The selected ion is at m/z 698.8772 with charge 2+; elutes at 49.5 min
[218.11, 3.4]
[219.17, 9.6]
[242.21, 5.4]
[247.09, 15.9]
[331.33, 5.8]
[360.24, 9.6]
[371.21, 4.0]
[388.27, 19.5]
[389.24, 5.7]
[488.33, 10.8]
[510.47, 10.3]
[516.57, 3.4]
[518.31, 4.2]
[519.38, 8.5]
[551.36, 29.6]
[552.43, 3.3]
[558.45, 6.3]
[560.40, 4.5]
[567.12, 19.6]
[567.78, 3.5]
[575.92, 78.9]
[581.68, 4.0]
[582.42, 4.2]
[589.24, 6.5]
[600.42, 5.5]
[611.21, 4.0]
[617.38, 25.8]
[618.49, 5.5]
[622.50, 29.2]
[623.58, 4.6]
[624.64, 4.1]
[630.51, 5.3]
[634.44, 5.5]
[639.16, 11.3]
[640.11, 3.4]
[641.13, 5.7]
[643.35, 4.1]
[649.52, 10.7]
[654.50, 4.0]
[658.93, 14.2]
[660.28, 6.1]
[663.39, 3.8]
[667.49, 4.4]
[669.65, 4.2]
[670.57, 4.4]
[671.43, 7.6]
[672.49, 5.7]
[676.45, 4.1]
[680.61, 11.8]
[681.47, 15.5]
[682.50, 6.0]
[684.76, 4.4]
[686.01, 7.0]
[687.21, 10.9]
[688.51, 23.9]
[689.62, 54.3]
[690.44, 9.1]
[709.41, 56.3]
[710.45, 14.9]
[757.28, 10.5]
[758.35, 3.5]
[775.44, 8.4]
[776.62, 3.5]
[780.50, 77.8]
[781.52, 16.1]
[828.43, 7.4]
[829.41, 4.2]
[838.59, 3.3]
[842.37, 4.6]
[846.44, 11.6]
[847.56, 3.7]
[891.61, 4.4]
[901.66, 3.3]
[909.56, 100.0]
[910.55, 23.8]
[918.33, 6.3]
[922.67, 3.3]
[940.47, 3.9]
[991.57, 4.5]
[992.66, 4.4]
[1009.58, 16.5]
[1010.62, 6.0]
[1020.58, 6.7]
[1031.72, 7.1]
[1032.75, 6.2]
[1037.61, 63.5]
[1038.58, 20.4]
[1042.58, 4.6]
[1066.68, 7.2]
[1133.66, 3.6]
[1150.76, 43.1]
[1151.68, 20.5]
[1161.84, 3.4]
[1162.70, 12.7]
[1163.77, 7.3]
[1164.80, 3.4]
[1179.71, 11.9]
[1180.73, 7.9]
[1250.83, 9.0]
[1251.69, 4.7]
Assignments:
331.33 y3 +LAK
388.27 y4 +G
551.36 y5 +Y
622.50 y6 +A
709.41 y7 +S
780.50 y8 +A
909.56 y9 +E
1037.61 y10 +Q
519.38 y10 2+
1150.76 y11 +L
575.92 y11 2+
649.52 y12 2+ +F
247.09 b2 +VF
360.24 b3 +L
488.33 b4 +Q
617.38 b5 +E
688.51 b6 +A
775.44 b7 +S
846.44 b8 +A
1009.58 b9 +Y
1066.68 b10 +G
1179.71 b11 +L
1250.83 b12 +A
891.61 y9-H2O
1020.58 y10-NH3
510.47 y10-H2O 2+
1133.66 y11-NH3
600.42 b5-NH3
671.43 b6-NH3
828.43 b8-H2O
991.57 b9-H2O
1162.70 b11-NH3
219.17 a2
689.62 parent-H2O 2+
389.24 y4 M+1
552.43 y5 M+1
618.49 b5 M+1
623.58 y6 M+1
710.45 y7 M+1
776.62 b7 M+1
781.52 y8 M+1
847.56 b8 M+1
910.55 y9 M+1
1010.62 b9 M+1
1038.58 y10 M+1
1151.68 y11 M+1
1163.77 b11-NH3 M+1
1180.73 b11 M+1
1251.69 b12 M+1
Candidate: VFLQEASAYGLAK
Certainty: near certain, 99%
Formula: C65H101N15O19; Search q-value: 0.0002; Measured neutral mass: 1395.740 Da

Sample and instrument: Conditions of this sample: run type: fraction series; organism: Methanosaeta and Candidatus Velamenicoccus archaeovorus (enrichment culture); material: cells; medium: methanogenic medium with limonene as carbon source; extract: 10 000 S pellet (10kS cells); fraction: gel slice 02. The sample was digested using trypsin. The spectra come from LTQ Orbitrap Velos, and fragmentation was by CID. Low-resolution MS/MS; allow 0.5 m/z on fragment masses.